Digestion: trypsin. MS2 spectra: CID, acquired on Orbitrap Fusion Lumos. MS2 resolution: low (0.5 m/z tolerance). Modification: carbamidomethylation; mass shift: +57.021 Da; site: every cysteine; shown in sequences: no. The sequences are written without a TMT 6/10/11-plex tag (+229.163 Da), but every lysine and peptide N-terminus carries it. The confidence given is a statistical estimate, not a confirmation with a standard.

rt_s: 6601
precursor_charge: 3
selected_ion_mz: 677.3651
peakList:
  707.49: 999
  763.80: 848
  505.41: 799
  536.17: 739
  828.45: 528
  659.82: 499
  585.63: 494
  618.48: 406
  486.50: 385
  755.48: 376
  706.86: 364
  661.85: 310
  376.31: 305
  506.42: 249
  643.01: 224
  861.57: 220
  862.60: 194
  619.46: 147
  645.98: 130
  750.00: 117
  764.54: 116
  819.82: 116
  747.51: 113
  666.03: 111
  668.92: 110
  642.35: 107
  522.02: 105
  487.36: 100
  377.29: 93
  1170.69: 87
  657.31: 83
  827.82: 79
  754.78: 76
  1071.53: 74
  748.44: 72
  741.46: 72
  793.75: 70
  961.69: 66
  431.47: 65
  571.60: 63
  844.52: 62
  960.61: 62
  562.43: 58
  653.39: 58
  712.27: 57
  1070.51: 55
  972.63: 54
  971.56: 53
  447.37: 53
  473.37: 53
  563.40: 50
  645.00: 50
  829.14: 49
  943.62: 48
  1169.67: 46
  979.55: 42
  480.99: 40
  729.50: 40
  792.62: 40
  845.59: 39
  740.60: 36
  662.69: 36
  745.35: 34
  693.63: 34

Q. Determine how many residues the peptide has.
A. Residue count: 13.

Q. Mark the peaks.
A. 376.31 y1, 505.41 y2, 618.48 y3, 747.51 y4, 861.57 y5, 960.61 y6, 480.99 y6++, 971.56 b6, 486.50 b6++, 1070.51 b7, 536.17 b7++, 1169.67 b8, 585.63 b8++, 642.35 b9++, 706.86 b10++, 763.80 b11++, 729.50 y4-H2O, 844.52 y5-NH3, 377.29 y1 iso1, 506.42 y2 iso1, 619.46 y3 iso1, 845.59 y5-NH3 iso1

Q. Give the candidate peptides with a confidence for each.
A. HEM(ox)AWAVVNEIEK (prob. 99%)